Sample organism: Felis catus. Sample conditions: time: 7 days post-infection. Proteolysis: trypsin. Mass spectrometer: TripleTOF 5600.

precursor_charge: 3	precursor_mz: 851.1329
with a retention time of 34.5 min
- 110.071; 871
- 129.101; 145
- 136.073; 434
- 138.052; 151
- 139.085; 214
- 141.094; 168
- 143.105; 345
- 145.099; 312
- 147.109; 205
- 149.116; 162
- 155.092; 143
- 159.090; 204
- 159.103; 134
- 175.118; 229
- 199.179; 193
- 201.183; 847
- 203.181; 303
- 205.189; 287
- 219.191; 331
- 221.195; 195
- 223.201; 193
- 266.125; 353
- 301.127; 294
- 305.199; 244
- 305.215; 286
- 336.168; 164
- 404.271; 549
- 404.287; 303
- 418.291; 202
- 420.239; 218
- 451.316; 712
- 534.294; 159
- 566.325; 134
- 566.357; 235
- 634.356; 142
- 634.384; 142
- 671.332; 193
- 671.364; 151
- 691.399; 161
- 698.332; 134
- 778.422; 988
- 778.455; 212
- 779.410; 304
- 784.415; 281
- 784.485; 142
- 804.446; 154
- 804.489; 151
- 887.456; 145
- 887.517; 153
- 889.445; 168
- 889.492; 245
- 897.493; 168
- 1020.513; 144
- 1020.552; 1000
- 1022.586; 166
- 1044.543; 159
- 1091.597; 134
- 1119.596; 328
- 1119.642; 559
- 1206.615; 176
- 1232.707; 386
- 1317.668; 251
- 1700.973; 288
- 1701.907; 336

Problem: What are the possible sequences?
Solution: (+304.21)-VTEGLTDVILYHQPDDK(+304.21) (confidence 0.99)

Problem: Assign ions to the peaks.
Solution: 110.071 -> H immonium, 136.073 -> Y immonium, 305.215 -> cleaved tag, 404.287 -> b1+, 451.316 -> y1+, 566.357 -> y2+, 634.384 -> b3+, 691.399 -> b4+, 778.422 -> y4+, 804.489 -> b5+, 887.517 -> b6-H2O+, 889.445 -> y5-NH3+, 1020.552 -> b7+, 1119.642 -> b8+, 1206.615 -> y7+, 1232.707 -> b9+

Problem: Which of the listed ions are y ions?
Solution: y1, y2, y4 and y7.

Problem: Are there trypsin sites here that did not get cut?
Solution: No, none.

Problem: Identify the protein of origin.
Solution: Synaptotagmin binding cytoplasmic RNA interacting protein (SYNCRIP, A0ABI7Y5X3), residues 278 to 294.

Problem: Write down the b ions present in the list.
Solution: b1, b3, b4, b5, b7, b8 and b9.